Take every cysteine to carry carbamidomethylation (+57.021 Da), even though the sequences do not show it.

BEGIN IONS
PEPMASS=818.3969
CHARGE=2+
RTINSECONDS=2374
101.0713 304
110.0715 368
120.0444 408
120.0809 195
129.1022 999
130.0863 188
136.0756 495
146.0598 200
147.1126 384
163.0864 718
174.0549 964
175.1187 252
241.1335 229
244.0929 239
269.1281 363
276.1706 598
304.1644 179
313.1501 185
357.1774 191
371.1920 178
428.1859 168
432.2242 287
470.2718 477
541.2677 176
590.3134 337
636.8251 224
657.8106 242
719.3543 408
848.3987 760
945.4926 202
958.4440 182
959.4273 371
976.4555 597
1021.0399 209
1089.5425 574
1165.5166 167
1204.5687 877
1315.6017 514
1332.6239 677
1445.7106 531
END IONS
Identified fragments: 147.1126 = y1, 590.3134 = y5, 719.3543 = y6, 848.3987 = y7, 976.4555 = y8, 1089.5425 = y9, 1204.5687 = y10, 1332.6239 = y11, 1445.7106 = y12, 304.1644 = b2, 432.2242 = b3, 129.1022 = y1-H2O, 130.0863 = y1-NH3, 958.4440 = y8-H2O, 959.4273 = y8-NH3, 1315.6017 = y11-NH3, 657.8106 = y11-H2O 2+, 163.0864 = a1, 276.1706 = a2, 244.0929 = QD internal, 357.1774 = LQD internal, 371.1920 = LQE internal, 101.0713 = imm Q
Suggested sequence: W[+3.9949]LQDLQEENESLK
Confidence in the match: 90%
Monoisotopic mass: 1634.7788 Da | Error: +0.3 ppm | Explained intensity: 66% | Cleavages seen: 9 of 12 | Protein's organism: Homo sapiens | Neutral mass: 1634.779 Da | Residues whose order the peaks leave open: N9-L12

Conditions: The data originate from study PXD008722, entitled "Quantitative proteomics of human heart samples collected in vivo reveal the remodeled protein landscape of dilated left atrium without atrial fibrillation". Source species: Homo sapiens. Experimental condition: material: right atrium biopsy; clinical group: mitral valve regurgitation; fraction: 11. Proteins were digested with trypsin. Mass spectrometer: Q Exactive. Fragmentation method: HCD.